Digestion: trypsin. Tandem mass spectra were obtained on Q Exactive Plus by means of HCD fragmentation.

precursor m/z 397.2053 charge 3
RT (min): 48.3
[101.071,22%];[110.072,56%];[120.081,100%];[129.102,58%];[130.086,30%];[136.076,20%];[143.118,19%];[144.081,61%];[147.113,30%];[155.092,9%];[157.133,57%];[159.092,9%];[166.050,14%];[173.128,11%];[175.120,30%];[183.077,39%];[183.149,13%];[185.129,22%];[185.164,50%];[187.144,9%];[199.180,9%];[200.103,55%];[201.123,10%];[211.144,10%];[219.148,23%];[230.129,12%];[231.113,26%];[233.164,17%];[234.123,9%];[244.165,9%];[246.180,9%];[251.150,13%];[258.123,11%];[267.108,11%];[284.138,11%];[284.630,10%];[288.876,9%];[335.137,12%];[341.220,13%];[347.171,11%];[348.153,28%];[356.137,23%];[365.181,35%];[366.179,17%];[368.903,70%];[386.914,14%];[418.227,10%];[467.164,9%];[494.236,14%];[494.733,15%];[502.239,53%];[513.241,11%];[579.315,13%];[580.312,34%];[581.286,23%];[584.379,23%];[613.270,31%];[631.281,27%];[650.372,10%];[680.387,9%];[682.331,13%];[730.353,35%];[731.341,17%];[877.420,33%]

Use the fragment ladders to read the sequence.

Precursor record: m/z 397.2053 | charge 3+ | neutral mass 1188.594 Da.

We read the y series from the C-terminus, starting from water plus a proton (19.018):
y1 147.113: +128.095 = K
y? 365.181: +218.068 = a gap that could be A + M(+15.99), or M + S
y? 502.239: +137.058 = H
y? 631.281: +129.042 = E
y? 730.353: +99.072 = V
y? 877.420: +147.067 = F
Last y ion to whole peptide (MH+): 312.18 = residues left unassigned

Partial sequence: [gap 312.18]FVEH[gap 218.068]K.

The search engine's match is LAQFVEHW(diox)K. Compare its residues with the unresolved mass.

- LAQ: calculated 312.180, observed 312.18
- W(diox): calculated 218.069, observed 218.068
The whole peptide comes to 1188.593 Da, against 1188.594 measured.

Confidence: highly likely
Assignments:
101.071,Q immonium
110.072,H immonium
120.081,F immonium
129.102,y1-H2O
130.086,y1-NH3
147.113,y1
157.133,a2
159.092,W immonium
185.129,b2
347.171,y2-H2O
348.153,y2-NH3
365.181,y2
366.179,int(VEH)
494.236,y7-H2O++
494.733,y7-NH3++
502.239,y3
513.241,b8-H2O++
613.270,y4-H2O
631.281,y4
730.353,y5
877.420,y6